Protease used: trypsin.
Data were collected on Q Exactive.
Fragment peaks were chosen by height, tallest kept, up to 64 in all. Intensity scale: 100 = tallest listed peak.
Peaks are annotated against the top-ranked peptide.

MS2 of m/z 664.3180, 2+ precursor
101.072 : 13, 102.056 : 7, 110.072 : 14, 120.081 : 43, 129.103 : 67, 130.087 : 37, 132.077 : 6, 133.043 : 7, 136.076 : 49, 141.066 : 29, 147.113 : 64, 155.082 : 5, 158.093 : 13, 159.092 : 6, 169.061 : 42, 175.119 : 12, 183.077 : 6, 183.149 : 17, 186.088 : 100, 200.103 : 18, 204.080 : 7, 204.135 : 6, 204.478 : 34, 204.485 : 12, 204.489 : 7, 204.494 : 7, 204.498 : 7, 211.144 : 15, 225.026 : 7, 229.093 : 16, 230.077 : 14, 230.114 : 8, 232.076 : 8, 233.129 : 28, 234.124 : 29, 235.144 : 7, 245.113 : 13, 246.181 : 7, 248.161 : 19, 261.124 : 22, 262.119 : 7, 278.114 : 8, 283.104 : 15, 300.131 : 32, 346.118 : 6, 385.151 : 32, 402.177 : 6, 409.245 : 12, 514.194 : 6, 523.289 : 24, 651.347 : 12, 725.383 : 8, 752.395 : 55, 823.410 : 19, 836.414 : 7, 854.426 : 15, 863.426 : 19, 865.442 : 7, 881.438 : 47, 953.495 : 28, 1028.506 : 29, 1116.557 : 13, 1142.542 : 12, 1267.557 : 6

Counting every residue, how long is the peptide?
11 residues in total.

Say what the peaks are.
147.113 -> y1; 246.181 -> y2; 409.245 -> y3; 523.289 -> y4; 651.347 -> y5; 752.395 -> y6; 881.438 -> y7; 1028.506 -> y8; 1142.542 -> y9; 186.088 -> b2; 300.131 -> b3; 129.103 -> y1-H2O; 130.087 -> y1-NH3; 863.426 -> y7-H2O; 169.061 -> b2-NH3; 283.104 -> b3-NH3; 158.093 -> a2; 229.093 -> NN internal; 230.114 -> TQ internal; 234.124 -> NF-CO internal; 262.119 -> NF internal; 278.114 -> NY internal; 101.072 -> Imm-Q; 102.056 -> Imm-E; 120.081 -> Imm-F; 136.076 -> Imm-Y

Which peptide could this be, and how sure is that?
ANNFETQNYVK
Assignment confidence: 0.99

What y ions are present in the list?
y1, y2, y3, y4, y5, y6, y7, y8 and y9.